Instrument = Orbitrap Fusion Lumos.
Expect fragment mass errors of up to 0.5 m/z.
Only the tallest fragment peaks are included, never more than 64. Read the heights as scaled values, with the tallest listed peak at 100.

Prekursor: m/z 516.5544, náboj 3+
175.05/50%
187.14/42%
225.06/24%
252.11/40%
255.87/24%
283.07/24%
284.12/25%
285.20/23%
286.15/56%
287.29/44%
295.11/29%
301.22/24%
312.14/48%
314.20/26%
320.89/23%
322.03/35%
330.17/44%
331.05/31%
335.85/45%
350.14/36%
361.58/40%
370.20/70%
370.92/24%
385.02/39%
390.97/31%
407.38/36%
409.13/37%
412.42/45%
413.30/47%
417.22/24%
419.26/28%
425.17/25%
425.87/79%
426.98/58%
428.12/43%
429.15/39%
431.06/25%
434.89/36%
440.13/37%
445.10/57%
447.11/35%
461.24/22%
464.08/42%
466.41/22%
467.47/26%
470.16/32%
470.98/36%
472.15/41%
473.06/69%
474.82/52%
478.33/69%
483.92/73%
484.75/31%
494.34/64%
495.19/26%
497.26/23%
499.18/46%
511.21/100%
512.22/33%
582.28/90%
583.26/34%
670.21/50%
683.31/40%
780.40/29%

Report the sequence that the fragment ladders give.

Given a precursor m/z of 516.5544 and a charge of 3+, the neutral mass equals 1546.641 Da.

y ladder (C-terminus first), start = water + proton (19.018):
y1 175.05: +156.03 = R
y2 312.14: +137.09 = H
y3 440.13: +127.99 = K/Q
y4 511.21: +71.08 = A
y5 582.28: +71.07 = A
y6 683.31: +101.03 = T
y7 780.40: +97.09 = P
The gap from the last y ion to the whole peptide (MH+) is 767.25, which corresponds to an unresolved gap

b ladder as read from the N-terminus, with a proton (1.007) as the base:
b(n) 350.14: +349.13 = maybe W + Y; order not shown
b(n) 464.08: +113.94 = N

b 464.08 plus y 780.40 differs from the neutral mass plus two protons by 304.18 = an unresolved gap

Putting the steps together: <gap 349.13>N<gap 304.18>PTAA(K/Q)HR. This is not a full sequence.

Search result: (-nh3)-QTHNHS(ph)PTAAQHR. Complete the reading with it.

349.13 = (-nh3)-QTH (calculated 349.139)
304.18 = HS(ph) (calculated 304.057)
The whole peptide comes to 1546.643 Da, against 1546.641 measured.

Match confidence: 0.99
Matched peaks: 511.21 [y4], 582.28 [y5], 483.92 [precursor-H3PO4 3+], 175.05 [y1], 312.14 [y2], 464.08 [b4], 683.31 [y6], 440.13 [y3], 434.89 [b8-H3PO4 2+], 350.14 [b3], 322.03 [a3], 583.26 [y5 M+1], 512.22 [y4 M+1], 470.16 [b9-H3PO4 2+], 390.97 [y7 2+], 295.11 [y2-NH3], 780.40 [y7], 425.17 [y8-H3PO4 2+], 301.22 [b5 2+]